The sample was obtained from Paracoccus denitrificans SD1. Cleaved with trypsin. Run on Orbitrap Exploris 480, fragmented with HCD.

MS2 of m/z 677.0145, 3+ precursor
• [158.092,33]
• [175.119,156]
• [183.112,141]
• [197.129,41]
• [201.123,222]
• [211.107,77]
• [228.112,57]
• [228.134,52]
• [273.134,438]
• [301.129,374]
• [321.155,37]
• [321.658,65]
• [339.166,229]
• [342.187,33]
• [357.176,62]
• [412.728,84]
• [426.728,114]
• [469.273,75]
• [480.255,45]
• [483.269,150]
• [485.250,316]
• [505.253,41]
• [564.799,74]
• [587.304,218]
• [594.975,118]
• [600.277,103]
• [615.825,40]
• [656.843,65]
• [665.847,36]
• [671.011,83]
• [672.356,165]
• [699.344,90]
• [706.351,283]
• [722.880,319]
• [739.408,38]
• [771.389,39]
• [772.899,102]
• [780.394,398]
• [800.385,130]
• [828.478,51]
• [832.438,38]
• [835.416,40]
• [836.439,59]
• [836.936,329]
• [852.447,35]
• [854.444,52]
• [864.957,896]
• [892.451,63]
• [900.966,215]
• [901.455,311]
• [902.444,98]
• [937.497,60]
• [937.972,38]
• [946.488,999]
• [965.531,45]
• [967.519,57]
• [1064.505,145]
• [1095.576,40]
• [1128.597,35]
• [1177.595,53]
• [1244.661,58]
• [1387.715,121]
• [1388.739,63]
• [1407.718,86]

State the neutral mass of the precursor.
2028.022 Da, found by subtracting 1.00728 from the m/z and multiplying the difference by 3.

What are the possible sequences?
  HYGQRPIIYTTVDFYR - firm

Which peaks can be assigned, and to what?
* 158.092 = y1-NH3
* 175.119 = y1
* 183.112 = int(TV-H2O)
* 201.123 = int(TV)
* 273.134 = a2
* 301.129 = b2
* 321.155 = y2-NH3
* 321.658 = b5²⁺
* 342.187 = int(GQR)
* 426.728 = b7²⁺
* 483.269 = b8²⁺
* 485.250 = y3
* 505.253 = int(YGQR)
* 564.799 = b9²⁺
* 600.277 = y4
* 656.843 = b11-H2O²⁺
* 665.847 = b11²⁺
* 671.011 = precursor-H2O³⁺
* 699.344 = y5
* 772.899 = b13²⁺
* 800.385 = y6
* 835.416 = b7-NH3
* 836.439 = y13²⁺
* 852.447 = b7
* 864.957 = y14²⁺
* 937.972 = y15-NH3²⁺
* 946.488 = y15²⁺
* 965.531 = b8
* 1064.505 = y8
* 1128.597 = b9
* 1177.595 = y9
* 1387.715 = y11

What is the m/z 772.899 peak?
Peak m/z 772.899 -> b13²⁺: the first 13 residues (HYGQRPIIYTTVD), charge 2+.

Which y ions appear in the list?
y1, y3, y4, y5, y6, y8, y9, y11, y13, y14 and y15.